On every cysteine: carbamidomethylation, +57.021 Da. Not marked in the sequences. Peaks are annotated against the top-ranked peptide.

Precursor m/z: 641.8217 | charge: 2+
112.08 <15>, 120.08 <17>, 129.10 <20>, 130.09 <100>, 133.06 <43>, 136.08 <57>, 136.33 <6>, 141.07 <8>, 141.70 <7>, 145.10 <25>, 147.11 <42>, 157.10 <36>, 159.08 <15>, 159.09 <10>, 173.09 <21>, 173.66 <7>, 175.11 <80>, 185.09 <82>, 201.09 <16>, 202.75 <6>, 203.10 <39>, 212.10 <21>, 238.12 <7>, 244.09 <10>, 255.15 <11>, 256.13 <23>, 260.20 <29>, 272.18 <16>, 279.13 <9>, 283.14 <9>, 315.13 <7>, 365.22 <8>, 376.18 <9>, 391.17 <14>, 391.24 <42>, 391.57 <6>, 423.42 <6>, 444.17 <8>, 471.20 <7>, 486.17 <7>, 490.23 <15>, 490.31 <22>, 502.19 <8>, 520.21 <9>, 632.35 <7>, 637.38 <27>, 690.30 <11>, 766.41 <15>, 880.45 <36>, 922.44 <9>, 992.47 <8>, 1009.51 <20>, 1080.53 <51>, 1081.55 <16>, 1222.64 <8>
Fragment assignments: 120.08 is immonium F, 129.10 is y1-H2O, 130.09 is y1-NH3, 145.10 is int. TA-CO, 147.11 is y1, 173.09 is int. TA, 175.11 is a2, 185.09 is b2-H2O, 201.09 is int. AE, 203.10 is b2, 244.09 is int. EN, 256.13 is b3-H2O, 260.20 is y2, 315.13 is int. AEN, 376.18 is int. EFV, 391.24 is y3, 444.17 is int. AENE, 490.23 is int. NEFV, 490.31 is y4, 637.38 is y5, 766.41 is y6, 880.45 is y7, 992.47 is y8-NH3, 1009.51 is y8, 1080.53 is y9
Peptide matches:
  TTAENEFVMLK (99%)
Mods: none | Elemental formula: C56H91N13O19S | Precursor error: +1.1 ppm | Explained intensity: 66% | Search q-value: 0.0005

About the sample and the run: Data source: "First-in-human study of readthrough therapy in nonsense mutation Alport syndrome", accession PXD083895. Biological source: Homo sapiens. Conditions of this sample: material: laser-microdissected glomeruli from FFPE kidney biopsy. Protease used: trypsin. Spectra were recorded on Orbitrap Fusion Lumos using HCD fragmentation.